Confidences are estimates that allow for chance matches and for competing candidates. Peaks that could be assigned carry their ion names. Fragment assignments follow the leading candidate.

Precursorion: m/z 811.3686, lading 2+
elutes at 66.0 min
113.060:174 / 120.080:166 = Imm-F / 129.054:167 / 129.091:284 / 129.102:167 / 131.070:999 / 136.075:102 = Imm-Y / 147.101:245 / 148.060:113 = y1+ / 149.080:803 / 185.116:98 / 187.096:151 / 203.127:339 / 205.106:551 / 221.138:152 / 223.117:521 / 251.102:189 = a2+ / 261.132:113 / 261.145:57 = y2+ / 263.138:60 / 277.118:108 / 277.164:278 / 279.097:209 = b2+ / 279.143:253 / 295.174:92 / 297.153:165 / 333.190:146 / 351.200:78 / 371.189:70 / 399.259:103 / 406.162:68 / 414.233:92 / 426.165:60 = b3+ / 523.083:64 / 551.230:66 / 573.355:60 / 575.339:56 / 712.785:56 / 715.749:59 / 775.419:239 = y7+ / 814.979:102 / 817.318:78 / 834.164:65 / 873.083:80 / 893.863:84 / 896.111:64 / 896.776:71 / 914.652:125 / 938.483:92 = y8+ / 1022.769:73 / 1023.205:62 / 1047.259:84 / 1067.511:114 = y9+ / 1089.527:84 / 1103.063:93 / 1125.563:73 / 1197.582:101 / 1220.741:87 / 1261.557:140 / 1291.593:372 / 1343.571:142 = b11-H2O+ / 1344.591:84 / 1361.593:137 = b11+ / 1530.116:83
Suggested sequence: DYFEEYGKIDTIE (confident)
Mods: none | Molecular formula: C74H104N14O27 | Error: +1.9 ppm | Backbone bonds with an ion: 7 of 12 | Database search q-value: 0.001 | Residues the ladder does not order: D1-Y2, G7-T11

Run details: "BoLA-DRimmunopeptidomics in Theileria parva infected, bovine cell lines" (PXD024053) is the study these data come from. The analysed material came from Bos taurus. Enzyme field: none; sample not digested.